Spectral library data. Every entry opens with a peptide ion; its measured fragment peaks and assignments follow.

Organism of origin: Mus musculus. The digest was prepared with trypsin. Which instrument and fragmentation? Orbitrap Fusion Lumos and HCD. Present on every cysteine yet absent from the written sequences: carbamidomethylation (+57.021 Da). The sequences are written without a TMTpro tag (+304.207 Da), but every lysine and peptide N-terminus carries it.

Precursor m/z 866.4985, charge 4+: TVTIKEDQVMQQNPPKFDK
178.2580; 1000
178.2675; 173
230.1701; 415
232.1771; 141
305.2153; 258 [cleaved tag]
388.2879; 198
406.2630; 121 [b1]
451.3205; 505 [y1]
548.3021; 179
566.3461; 108 [y2]
569.7649; 113
669.9200; 94
670.4163; 689 [y6++]
698.4211; 243 [b7++]
713.4179; 156 [y3]
722.4728; 110
747.3848; 96
762.4508; 322 [b8++]
811.9835; 250 [b9++]
845.0819; 706
862.4935; 110
877.5043; 110 [b10++]
886.0233; 107
941.5380; 126 [b11++]
1005.5648; 102 [b12++]
1062.5845; 201 [b13++]
1097.2904; 94
1102.9550; 96
1153.0242; 99
1179.6930; 97
1181.6992; 104
1184.7030; 116
1185.7072; 162
1187.0449; 190
1189.0604; 296
1190.0599; 495
1192.6866; 128
1222.0602; 132
1242.7708; 152 [y5]
1339.8250; 235 [y6]
Probability: 99%

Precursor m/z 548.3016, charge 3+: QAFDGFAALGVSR
120.0809; 1000 [immonium F]
175.1190; 196 [y1]
178.2599; 659
230.1702; 305
232.1776; 75
233.1648; 70
241.1553; 71
245.1246; 101 [y2-NH3]
261.1602; 88
271.1768; 93
293.6590; 140
305.2146; 510 [cleaved tag]
312.1920; 137
319.2101; 87
323.2252; 83
388.2880; 561
418.2413; 482 [y4]
433.2722; 240 [b1]
451.3203; 865
461.3046; 190
463.2844; 192
504.3104; 415 [b2]
520.3428; 149
530.3625; 119
531.3262; 406 [y5]
564.4061; 95
586.3093; 282
602.3668; 334 [y6]
604.3646; 142
614.3840; 116
638.3119; 139
651.3818; 138 [b3]
673.4001; 395 [y7]
717.4469; 273
766.4072; 142 [b4]
816.5184; 119
823.4285; 729 [b5]
877.4911; 80 [y9]
967.4716; 99
970.4969; 96 [b6]
Probability: 99%

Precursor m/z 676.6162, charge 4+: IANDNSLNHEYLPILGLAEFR
110.0713; 82 [immonium H]
120.0807; 153 [immonium F]
136.0756; 83 [immonium Y]
171.1126; 64 [int(LG)]
175.1189; 120 [y1]
178.2577; 323
178.2677; 79
183.1492; 196 [int(LP-CO)]
211.1438; 75 [int(LP)]
305.1602; 80 [y2-NH3]
322.1874; 290 [y2]
418.2984; 64 [b1]
451.2297; 99 [y3]
522.2672; 312 [y4]
628.3408; 66
630.4504; 135
635.3511; 164 [y5]
642.3367; 210 [b9++]
692.3732; 933 [y6]
692.8594; 102
698.3478; 114 [b10-NH3++]
706.8588; 841 [b10++]
718.4070; 82 [b4]
745.3613; 98
774.3942; 169
779.8824; 72 [b11-NH3++]
788.3899; 1000 [b11++]
805.4576; 550 [y7]
830.9359; 165
836.4225; 81 [b12-NH3++]
844.9321; 850 [b12++]
874.4014; 63
875.4047; 67
890.5368; 152
893.4634; 77 [b13++]
918.5388; 60 [y8]
949.9991; 99 [b14++]
1015.5961; 126 [y9]
1032.5620; 63 [b7]
1146.6085; 125 [b8]
Probability: 99%

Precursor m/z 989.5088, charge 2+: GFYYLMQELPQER
120.0807; 110 [immonium F]
136.0756; 103 [immonium Y]
158.9641; 86
161.5467; 59
175.1186; 161 [y1]
175.8056; 72
178.2589; 1000
211.1437; 82
226.1186; 81
230.1701; 145
233.1127; 69
244.1658; 174
286.7550; 71
290.8352; 76
305.2143; 114 [cleaved tag]
310.2130; 91
323.2255; 78
326.9064; 87
342.3344; 74
362.2370; 114 [b1]
377.6754; 69
451.3201; 127
466.2290; 120
509.3065; 119 [b2]
512.2474; 174 [y4-NH3]
529.2748; 243 [y4]
553.5358; 89
615.3539; 77
642.3574; 216 [y5]
672.3695; 100 [b3]
811.4573; 109
835.4317; 157 [b4]
948.5181; 197 [b5]
1079.5558; 100 [b6]
1286.6642; 80
1306.6439; 120 [y10]
1819.8652; 92
1820.8866; 166
1821.8790; 240
1823.8866; 162
Probability: 99%